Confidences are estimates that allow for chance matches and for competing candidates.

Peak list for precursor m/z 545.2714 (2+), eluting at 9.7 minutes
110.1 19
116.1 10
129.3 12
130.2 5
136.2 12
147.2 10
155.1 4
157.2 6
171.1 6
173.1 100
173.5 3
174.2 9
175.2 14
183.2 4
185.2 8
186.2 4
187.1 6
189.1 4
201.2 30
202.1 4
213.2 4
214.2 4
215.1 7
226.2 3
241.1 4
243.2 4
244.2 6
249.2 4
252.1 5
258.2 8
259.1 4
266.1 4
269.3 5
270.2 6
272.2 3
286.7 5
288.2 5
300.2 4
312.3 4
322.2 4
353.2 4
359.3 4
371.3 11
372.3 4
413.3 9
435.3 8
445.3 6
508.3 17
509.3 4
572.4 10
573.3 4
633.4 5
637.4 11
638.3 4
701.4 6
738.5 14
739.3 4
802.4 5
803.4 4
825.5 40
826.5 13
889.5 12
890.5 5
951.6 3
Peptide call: SLSTEHLM(ox)R [firm]
Formula: C44H76N14O16S
Precursor error: -0.2 ppm
Intensity explained: 49%
Bonds covered: 7 of 8
Protein: Citrate synthase (410059, A0A7M7R5Z7)
Order taken from the database: S1-L2
Explained peaks: 175.2 is y1, 322.2 is y2, 435.3 is y3, 572.4 is y4, 286.7 is y4(2+), 701.4 is y5, 802.4 is y6, 889.5 is y7, 445.3 is y7(2+), 201.2 is b2, 288.2 is b3, 157.2 is y1-H2O, 183.2 is b2-H2O, 270.2 is b3-H2O, 371.3 is b4-H2O, 637.4 is b6-H2O, 173.1 is a2, 110.1 is immonium H, 372.3 is b4-H2O isotope, 573.3 is y4 isotope, 638.3 is b6-H2O isotope, 890.5 is y7 isotope

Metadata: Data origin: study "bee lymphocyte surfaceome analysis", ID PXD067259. Sample origin: Apis mellifera. Conditions of this sample: material: hemocytes; extract: cell-surface tryptic shaving peptides. The enzyme used for digestion was trypsin. MS/MS on Orbitrap Exploris 240, fragmentation by HCD. Expect fragment mass errors of up to 0.5 m/z.